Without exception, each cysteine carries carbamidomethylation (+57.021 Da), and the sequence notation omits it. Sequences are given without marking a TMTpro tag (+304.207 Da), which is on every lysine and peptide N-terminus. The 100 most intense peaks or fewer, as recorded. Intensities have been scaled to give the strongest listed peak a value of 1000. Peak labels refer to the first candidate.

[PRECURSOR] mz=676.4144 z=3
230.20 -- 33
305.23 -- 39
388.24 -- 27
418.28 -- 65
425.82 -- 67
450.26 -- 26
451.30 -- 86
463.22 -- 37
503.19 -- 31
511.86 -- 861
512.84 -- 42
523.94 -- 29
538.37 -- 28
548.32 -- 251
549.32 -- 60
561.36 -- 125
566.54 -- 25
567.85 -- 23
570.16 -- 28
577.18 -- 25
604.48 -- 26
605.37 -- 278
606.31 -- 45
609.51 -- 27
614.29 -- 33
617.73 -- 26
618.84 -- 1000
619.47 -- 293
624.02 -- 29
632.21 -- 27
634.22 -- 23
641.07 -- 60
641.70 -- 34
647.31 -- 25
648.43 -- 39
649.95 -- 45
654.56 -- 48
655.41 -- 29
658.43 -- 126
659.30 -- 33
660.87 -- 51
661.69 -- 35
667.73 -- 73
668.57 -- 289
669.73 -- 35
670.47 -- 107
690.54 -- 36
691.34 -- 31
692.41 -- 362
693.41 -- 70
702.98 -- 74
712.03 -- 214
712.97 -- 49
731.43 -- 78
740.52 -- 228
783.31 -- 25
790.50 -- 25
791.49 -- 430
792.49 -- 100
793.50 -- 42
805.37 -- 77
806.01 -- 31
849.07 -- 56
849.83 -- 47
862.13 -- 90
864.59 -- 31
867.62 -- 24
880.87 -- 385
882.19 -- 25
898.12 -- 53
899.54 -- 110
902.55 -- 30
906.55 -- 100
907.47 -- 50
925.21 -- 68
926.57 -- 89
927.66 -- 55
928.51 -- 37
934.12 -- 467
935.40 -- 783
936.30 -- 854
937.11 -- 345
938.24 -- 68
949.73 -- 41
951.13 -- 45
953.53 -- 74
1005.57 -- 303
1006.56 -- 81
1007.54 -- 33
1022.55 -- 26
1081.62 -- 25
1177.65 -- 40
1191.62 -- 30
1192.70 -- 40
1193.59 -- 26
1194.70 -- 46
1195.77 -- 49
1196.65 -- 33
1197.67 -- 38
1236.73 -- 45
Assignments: 418.28 b1, 451.30 y1, 511.86 b4++, 548.32 y2, 549.32 y2 iso1, 605.37 y3, 606.31 y3 iso1, 618.84 b6++, 668.57 b7++, 670.47 p-H2O+++, 692.41 y4, 693.41 y4 iso1, 712.03 b8++, 740.52 b9++, 791.49 y5, 792.49 y5 iso1, 906.55 y6, 1005.57 y7, 1006.56 y7 iso1, 1022.55 b4, 1177.65 y9, 1236.73 b6
Match: LKGDVDVSGPK
Probability correct: 99%
Modifications: only the fixed ones; Error: -1.5 ppm; Intensity explained: 44%; Cleavages seen: 9 of 10; Stretches of unproven order: G3-D4

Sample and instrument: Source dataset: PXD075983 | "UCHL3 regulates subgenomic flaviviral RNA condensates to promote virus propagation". The biological source of the sample is Homo sapiens. Sample conditions: strain: HEK293; material: streptavidin pulldown of cell lysate; extract: biotinylated proteins (BASU proximity labelling, streptavidin enrichment); mixed conditions: ZIKV sfRNA-BoxB or control RNA motif, Zika virus or mock infection. The protease here was trypsin. The spectra come from Q Exactive HF, and fragmentation was by CID. MS2 resolution: low (0.5 m/z tolerance).